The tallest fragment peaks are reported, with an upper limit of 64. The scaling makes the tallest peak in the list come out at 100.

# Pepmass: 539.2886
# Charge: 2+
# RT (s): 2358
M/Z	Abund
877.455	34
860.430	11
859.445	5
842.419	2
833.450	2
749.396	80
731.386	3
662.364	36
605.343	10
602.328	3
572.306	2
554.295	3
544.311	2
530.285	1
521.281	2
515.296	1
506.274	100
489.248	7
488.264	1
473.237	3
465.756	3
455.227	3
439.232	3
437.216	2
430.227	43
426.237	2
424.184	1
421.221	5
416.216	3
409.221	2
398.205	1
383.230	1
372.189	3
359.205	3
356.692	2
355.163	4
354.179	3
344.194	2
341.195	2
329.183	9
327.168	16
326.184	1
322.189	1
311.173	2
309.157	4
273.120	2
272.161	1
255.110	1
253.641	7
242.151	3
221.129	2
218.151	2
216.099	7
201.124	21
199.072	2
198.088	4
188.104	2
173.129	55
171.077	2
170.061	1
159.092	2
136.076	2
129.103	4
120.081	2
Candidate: SLQSGVPSRF
Est. probability: 0.99
Could also be: none found
Bond coverage: 7 of 9
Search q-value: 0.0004
Marked peaks:
| m/z | ion |
|---|---|
| 322.189 | y2 |
| 409.221 | y3 |
| 506.274 | y4 |
| 605.343 | y5 |
| 662.364 | y6 |
| 749.396 | y7 |
| 877.455 | y8 |
| 439.232 | y8++ |
| 201.124 | b2 |
| 329.183 | b3 |
| 416.216 | b4 |
| 473.237 | b5 |
| 572.306 | b6 |
| 488.264 | y4-H2O |
| 489.248 | y4-NH3 |
| 731.386 | y7-H2O |
| 859.445 | y8-H2O |
| 860.430 | y8-NH3 |
| 430.227 | y8-H2O++ |
| 311.173 | b3-H2O |
| 398.205 | b4-H2O |
| 455.227 | b5-H2O |
| 554.295 | b6-H2O |
| 173.129 | a2 |
| 544.311 | a6 |
| 530.285 | precursor-H2O++ |
| 188.104 | QS-CO internal |
| 198.088 | QS-H2O internal |
| 216.099 | QS internal |
| 242.151 | LQ internal |
| 255.110 | QSG-H2O internal |
| 273.120 | QSG internal |
| 341.195 | PSR internal |
| 372.189 | QSGV internal |
| 120.081 | F immonium |

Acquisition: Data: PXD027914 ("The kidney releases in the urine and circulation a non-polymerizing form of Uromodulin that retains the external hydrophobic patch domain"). The origin of the sample is Homo sapiens. Experimental condition: method: Orbitrap Fusion Lumos, chymotrypsin digest, EThcD. The digest was prepared with chymotrypsin. Fragmentation was done with HCD.